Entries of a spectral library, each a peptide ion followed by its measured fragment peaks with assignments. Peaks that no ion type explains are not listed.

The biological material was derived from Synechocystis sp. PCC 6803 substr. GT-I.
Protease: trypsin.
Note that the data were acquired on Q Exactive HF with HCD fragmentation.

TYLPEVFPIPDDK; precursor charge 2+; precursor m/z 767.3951
120.081|3 imm F
129.102|3 y1-H2O
136.076|5 imm Y
147.113|4 y1
183.149|5 internal-LP-CO
199.108|10 internal-PE-CO
211.144|6 internal-LP
227.103|30 internal-PE
237.123|88 a2
262.140|17 y2
265.118|100 b2
326.171|28 internal-PEV
328.114|3 internal-PDD
340.187|3 internal-LPE
378.203|9 b3
423.225|3 internal-PIPD
456.207|4 y4-H2O
473.240|14 internal-PEVF
474.219|64 y4
538.250|3 internal-PIPDD
570.292|9 internal-PEVFP
578.798|25 y10²⁺
635.340|4 y11²⁺
683.377|15 internal-PEVFPI
684.356|47 y6
831.425|28 y7
930.493|17 y8
1059.537|9 y9
1156.589|67 y10
1269.674|8 y11
Estimated confidence: near certain, 99%

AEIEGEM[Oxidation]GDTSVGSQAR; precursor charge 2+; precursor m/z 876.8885
175.119|9 y1
201.087|68 b2
246.156|15 y2
461.246|14 y4
518.268|60 y5
704.367|43 y7
805.416|14 y8
977.465|100 y10
1124.499|19 y11
1246.564|15 y13-CH4SO
1310.566|65 y13
1439.607|15 y14
Estimated confidence: near certain, 99%

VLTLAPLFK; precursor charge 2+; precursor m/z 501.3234
70.066|10 imm P
72.082|73 imm V
86.097|75 imm L/I
120.081|4 imm F
129.102|5 y1-H2O
130.086|3 y1-NH3
147.113|7 y1
183.149|4 internal-PL-CO
185.165|100 a2
187.144|16 internal-LT-CO
197.129|5 internal-LT-H2O
211.144|7 internal-PL
213.160|38 b2
215.139|13 internal-LT
282.182|4 internal-LAP
286.176|4 internal-TLA
294.181|18 y2
296.197|6 b3-H2O
314.208|8 b3
358.213|6 internal-PLF
383.229|3 internal-TLAP
442.784|12 y8-H2O²⁺
492.319|5 precursor-H2O²⁺
504.318|56 y4
575.356|29 y5
688.440|17 y6
789.488|46 y7
902.571|4 y8
Estimated confidence: near certain, 99%

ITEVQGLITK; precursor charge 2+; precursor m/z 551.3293
84.045|5 imm E-H2O
86.097|100 imm L/I
101.071|4 imm Q
102.055|8 imm E
129.102|3 y1-H2O
147.113|5 y1
187.144|32 a2
197.129|17 b2-H2O
203.103|5 internal-TE-CO
215.139|17 b2
231.098|10 internal-TE
248.161|8 y2
326.171|14 b3-H2O
344.182|4 b3
361.245|6 y3
531.350|13 y5
642.381|5 y6-NH3
659.409|14 y6
758.478|20 y7
869.508|3 y8-H2O
887.520|25 y8
988.568|17 y9
Estimated confidence: near certain, 99%

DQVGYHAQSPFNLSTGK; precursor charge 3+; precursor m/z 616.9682
136.076|54 imm Y
216.098|26 a2
227.066|39 b2-NH3
244.093|100 b2
305.182|29 y3
358.151|21 internal-GYH
392.213|25 y4
432.235|18 y8²⁺
619.342|23 y6
643.828|33 y12²⁺
753.868|29 y14²⁺
754.373|42 y14²⁺ 13C
803.405|53 y15²⁺
803.905|61 y15²⁺ 13C
863.463|36 y8
950.494|27 y9
1149.588|28 y11
Estimated confidence: near certain, 99%